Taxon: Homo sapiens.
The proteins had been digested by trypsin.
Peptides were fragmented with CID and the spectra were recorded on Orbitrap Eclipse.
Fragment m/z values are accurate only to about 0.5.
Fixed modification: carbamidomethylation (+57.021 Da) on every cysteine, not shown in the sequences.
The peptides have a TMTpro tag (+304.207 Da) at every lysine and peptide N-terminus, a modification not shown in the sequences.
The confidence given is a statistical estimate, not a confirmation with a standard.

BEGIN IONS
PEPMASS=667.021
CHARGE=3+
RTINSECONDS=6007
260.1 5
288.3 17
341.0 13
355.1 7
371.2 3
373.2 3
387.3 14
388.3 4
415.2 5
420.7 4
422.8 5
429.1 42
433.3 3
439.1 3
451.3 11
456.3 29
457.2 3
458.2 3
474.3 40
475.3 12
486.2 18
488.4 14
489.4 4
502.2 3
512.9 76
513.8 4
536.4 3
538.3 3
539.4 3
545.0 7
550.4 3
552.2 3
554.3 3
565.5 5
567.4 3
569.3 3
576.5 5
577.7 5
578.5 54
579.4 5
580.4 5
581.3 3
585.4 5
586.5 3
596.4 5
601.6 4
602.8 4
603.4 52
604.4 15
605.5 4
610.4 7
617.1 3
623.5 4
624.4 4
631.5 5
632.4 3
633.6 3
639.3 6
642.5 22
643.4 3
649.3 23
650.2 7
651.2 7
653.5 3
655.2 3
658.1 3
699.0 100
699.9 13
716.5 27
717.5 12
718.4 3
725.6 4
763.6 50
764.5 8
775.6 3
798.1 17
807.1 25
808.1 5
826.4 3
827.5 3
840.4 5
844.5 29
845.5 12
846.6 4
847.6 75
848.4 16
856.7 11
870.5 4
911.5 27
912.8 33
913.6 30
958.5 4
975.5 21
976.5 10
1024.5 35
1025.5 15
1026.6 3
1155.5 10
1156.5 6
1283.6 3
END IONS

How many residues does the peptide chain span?
Residue count: 14.

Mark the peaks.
{"y2+": 288.3, "y3+": 387.3, "y3+ iso1": 388.3, "y7++": 422.8, "b1+": 433.3, "y4-H2O+ or b5++": 456.3, "y4+": 474.3, "y4+ iso1": 475.3, "y8++": 488.4, "b6++": 512.9, "y9++": 545.0, "b7++": 578.5, "y5-H2O+": 585.4, "b2+": 596.4, "y5+": 603.4, "y5+ iso1": 604.4, "b8++": 642.5, "b9++": 699.0, "y6+": 716.5, "y6+ iso1": 717.5, "b10++": 763.6, "b11-H2O++": 798.1, "b11++": 807.1, "b4+": 840.4, "y7+": 844.5, "y7+ iso1": 845.5, "b12-H2O++": 847.6, "b12++": 856.7, "b5+": 911.5, "b13++": 912.8, "y8+": 975.5, "y8+ iso1": 976.5, "b6+": 1024.5, "b6+ iso1": 1025.5, "b7+": 1155.5, "b7+ iso1": 1156.5, "b8+": 1283.6}

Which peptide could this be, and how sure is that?
1. QYEDALMQLESVLR (prob. 99%)